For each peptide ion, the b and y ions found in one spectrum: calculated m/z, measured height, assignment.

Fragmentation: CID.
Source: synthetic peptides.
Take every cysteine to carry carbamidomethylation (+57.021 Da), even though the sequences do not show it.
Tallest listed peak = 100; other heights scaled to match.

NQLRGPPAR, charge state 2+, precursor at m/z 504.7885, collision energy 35
175.119 37 y1
243.109 27 b2
246.156 3 y2
249.145 1 y5++
285.161 1 b5++
327.196 3 y6++
343.209 6 y3
356.193 15 b3
382.214 4 b7++
383.738 12 y7++
417.733 5 b8++
440.262 34 y4
447.767 13 y8++
497.283 100 y5
512.294 24 b4
569.315 15 b5
653.384 2 y6
666.368 8 b6
763.421 3 b7
766.468 4 y7
834.458 82 b8
894.527 1 y8

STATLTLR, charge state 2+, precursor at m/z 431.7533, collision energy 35
175.119 4 y1
189.087 31 b2
260.124 5 b3
288.203 8 y2
302.195 1 y5++
337.713 8 y6++
361.172 17 b4
388.237 3 y7++
389.251 43 y3
474.256 15 b5
502.335 31 y4
575.304 4 b6
603.382 41 y5
674.420 100 y6
688.388 2 b7

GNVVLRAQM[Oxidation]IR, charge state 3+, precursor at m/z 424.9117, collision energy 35
172.072 16 b2
175.119 1 y1
218.123 1 y3++
271.140 19 b3
282.152 1 y4++
288.203 1 y2
317.671 1 y5++
320.200 1 b6++
355.719 1 b7++
370.208 6 b4
395.721 11 y6++
419.748 1 b8++
435.238 1 y3
452.263 100 y7++
483.293 1 b5
493.266 1 b9++
501.797 100 y8++
549.808 1 b10++
551.332 34 y9++
563.297 1 y4
608.353 1 y10++
634.334 1 y5
639.394 1 b6
710.431 1 b7
838.489 1 b8

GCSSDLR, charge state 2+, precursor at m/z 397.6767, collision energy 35
175.119 7 y1
218.059 39 b2
288.203 29 y2
289.151 5 y5++
305.091 10 b3
369.166 36 y6++
392.123 1 b4
403.230 3 y3
490.262 20 y4
507.150 15 b5
577.294 100 y5
620.234 2 b6
737.325 2 y6

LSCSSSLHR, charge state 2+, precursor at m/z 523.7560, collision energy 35
175.119 11 y1
201.123 7 b2
300.167 1 y5++
312.178 25 y2
361.154 4 b3
423.698 100 y7++
425.262 12 y3
436.700 1 b8++
448.186 3 b4
467.214 72 y8++
512.294 27 y4
535.218 1 b5
599.326 29 y5
622.250 1 b6
686.358 48 y6
735.334 2 b7
846.389 34 y7
872.393 19 b8
933.421 7 y8

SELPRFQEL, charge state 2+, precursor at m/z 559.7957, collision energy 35
217.082 35 b2
261.145 5 y2
292.164 1 b5++
330.166 32 b3
389.203 4 y3
395.216 4 y6++
427.219 7 b4
429.727 7 b7++
451.758 57 y7++
494.248 57 b8++
516.280 36 y8++
536.271 10 y4
583.320 5 b5
692.373 4 y5
730.388 5 b6
789.425 100 y6
858.447 22 b7
902.509 21 y7
987.489 7 b8
1031.552 1 y8

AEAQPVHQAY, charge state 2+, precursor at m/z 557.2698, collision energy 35
182.081 6 y1
201.087 20 b2
253.118 2 y2
272.124 11 b3
309.156 1 y5++
357.682 2 y6++
367.185 1 b7++
381.177 2 y3
400.183 24 b4
431.214 2 b8++
457.230 10 y8++
466.733 49 b9++
497.235 1 b5
518.236 17 y4
521.751 1 y9++
596.304 11 b6
617.304 1 y5
714.357 100 y6
733.363 6 b7
842.416 7 y7
861.421 3 b8
913.453 19 y8
932.458 15 b9
1042.495 1 y9